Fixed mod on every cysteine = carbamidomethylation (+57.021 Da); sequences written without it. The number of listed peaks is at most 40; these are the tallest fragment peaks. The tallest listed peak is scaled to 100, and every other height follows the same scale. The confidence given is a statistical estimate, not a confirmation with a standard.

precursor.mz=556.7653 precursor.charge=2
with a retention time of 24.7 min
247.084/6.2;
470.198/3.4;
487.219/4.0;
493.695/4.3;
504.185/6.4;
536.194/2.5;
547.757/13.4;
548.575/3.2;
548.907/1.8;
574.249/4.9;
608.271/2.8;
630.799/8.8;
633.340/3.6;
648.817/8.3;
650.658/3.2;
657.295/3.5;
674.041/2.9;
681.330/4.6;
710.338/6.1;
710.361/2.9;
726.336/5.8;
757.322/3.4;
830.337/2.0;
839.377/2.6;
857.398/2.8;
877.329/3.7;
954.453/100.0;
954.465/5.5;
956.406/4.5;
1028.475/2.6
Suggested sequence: GTPFDFTAEK, probability 90%
Modified residues: none; Error: -2.3 ppm; Matched intensity: 56%; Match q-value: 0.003; Order not fixed by the main ion series: G1-T2, D5-K10
Labelled peaks: 547.757 p-H2O++ | 608.271 int PFDFT | 710.338 y6 | 839.377 y7-H2O | 857.398 y7 | 954.453 y8

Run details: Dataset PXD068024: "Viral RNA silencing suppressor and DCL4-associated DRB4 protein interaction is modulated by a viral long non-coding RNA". The sample comes from Nicotiana benthamiana. Protease: trypsin.